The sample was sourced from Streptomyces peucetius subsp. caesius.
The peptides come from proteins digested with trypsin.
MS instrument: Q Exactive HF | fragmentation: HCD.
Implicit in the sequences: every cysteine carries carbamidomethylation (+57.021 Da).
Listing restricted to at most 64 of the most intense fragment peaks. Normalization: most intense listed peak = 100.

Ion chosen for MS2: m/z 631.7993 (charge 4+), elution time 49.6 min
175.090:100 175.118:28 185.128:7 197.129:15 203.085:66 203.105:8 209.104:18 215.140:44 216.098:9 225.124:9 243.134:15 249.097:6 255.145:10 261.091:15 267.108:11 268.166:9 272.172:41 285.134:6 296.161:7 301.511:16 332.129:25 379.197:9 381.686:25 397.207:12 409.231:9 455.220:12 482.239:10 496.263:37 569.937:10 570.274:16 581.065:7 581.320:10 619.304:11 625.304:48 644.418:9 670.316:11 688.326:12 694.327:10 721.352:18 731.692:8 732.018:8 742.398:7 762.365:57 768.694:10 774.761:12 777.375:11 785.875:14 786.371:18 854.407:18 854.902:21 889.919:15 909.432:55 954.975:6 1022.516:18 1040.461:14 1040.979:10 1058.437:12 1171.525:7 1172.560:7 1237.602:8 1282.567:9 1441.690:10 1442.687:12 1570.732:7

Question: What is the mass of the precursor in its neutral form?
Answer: M = (m/z − 1.00728) × 4 = 2523.168 Da.

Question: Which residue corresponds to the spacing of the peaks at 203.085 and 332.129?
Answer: Measured gap 129.044 versus residue mass 129.043: a match to glutamate (E).

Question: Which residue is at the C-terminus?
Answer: Arginine, symbol R.

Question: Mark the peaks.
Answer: 175.118 (y1), 272.172 (y2), 409.231 (y3), 496.263 (y4), 625.304 (y5), 209.104 (y5³⁺), 762.365 (y6), 381.686 (y6²⁺), 909.432 (y7), 455.220 (y7²⁺), 1022.516 (y8), 1237.602 (y10), 619.304 (y10²⁺), 1441.690 (y12), 721.352 (y12²⁺), 1570.732 (y13), 785.875 (y13²⁺), 854.407 (y14²⁺), 569.937 (y14³⁺), 889.919 (y15²⁺), 670.316 (y17³⁺), 731.692 (y19³⁺), 203.085 (b2), 332.129 (b3), 255.145 (y2-NH3), 175.090 (a2), 185.128 (int. LA), 215.140 (int. EL-CO), 216.098 (int. SQ), 225.124 (int. EL-H2O), 243.134 (int. EL), 249.097 (int. HE-H2O), 261.091 (int. ME), 267.108 (int. HE), 285.134 (int. FH), 570.274 (y14³⁺ 13C), 786.371 (y13²⁺ 13C), 854.902 (y14²⁺ 13C), 1442.687 (y12 13C)

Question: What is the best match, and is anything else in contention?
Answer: AMELATEAHEGFSQIFHESHPR (0.99)

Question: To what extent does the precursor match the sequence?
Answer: We calculate m/z 631.7973, so the error is +3.2 ppm.